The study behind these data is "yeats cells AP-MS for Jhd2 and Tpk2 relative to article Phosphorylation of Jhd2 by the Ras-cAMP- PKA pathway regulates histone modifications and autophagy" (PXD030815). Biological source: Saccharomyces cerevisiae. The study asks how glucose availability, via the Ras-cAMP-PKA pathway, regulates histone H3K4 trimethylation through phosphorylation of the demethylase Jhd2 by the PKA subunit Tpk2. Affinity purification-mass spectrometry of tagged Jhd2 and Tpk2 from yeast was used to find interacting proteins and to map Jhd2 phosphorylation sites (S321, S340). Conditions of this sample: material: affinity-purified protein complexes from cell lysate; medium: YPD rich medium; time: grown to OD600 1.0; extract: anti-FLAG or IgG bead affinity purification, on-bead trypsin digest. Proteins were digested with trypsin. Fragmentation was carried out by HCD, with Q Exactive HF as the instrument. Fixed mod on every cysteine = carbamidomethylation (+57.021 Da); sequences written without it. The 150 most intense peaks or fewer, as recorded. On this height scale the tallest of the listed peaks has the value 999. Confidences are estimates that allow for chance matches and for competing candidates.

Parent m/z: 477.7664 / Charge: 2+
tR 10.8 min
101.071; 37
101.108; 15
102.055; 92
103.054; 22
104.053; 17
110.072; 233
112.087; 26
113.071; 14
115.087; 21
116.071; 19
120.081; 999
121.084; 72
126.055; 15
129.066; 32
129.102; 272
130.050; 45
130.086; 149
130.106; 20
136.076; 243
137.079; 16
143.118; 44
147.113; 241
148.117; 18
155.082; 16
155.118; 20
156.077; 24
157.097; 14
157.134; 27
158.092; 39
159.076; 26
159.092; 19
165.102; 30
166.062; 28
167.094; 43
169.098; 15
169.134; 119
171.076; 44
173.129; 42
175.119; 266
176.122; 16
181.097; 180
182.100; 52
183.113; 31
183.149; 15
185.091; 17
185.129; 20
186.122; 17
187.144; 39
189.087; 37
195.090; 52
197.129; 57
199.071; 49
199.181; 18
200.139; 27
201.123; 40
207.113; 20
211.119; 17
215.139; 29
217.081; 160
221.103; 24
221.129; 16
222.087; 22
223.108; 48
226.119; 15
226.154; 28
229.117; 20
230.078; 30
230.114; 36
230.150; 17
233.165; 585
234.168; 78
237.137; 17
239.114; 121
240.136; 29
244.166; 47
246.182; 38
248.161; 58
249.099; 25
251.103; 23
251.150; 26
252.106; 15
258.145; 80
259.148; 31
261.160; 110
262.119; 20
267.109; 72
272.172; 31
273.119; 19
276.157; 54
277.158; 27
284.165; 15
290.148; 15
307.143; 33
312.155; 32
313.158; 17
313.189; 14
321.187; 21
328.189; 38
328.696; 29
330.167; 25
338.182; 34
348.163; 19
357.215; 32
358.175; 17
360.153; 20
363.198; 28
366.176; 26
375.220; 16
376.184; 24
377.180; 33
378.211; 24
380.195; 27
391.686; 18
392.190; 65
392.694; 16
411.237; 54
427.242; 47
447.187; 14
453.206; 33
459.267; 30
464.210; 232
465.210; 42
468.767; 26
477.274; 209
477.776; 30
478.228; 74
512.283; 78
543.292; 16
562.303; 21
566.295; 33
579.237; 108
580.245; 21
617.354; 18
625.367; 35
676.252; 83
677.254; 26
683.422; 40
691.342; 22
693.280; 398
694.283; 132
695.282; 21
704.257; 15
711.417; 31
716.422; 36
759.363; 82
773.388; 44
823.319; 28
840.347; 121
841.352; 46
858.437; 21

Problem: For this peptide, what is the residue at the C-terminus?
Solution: That is lysine (K).

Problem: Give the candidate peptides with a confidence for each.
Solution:
1. ESLIHEVK - 0.95

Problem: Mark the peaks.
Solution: imm(K) (101.108), a1 (102.055), imm(H) (110.072), y1-H2O (129.102), y1-NH3 (130.086), y1-H2O isotope (130.106), y1 (147.113), y1 isotope (148.117), a2 (189.087), b2-H2O (199.071), b2 (217.081), y2 (246.182), b3-H2O (312.155), y5 2+ (313.189), b3 (330.167), y3-H2O (357.215), y3 (375.220), y4 (512.283), b5-H2O (562.303), y5 (625.367), b6-H2O (691.342)

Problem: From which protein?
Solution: Cysteine--tRNA ligase (YNL247W, P53852), residues 467 to 474.

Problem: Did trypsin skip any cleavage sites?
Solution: No, none.

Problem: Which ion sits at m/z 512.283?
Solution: Identity of m/z 512.283: y4 - the last 4 residues (HEVK), charge 1+.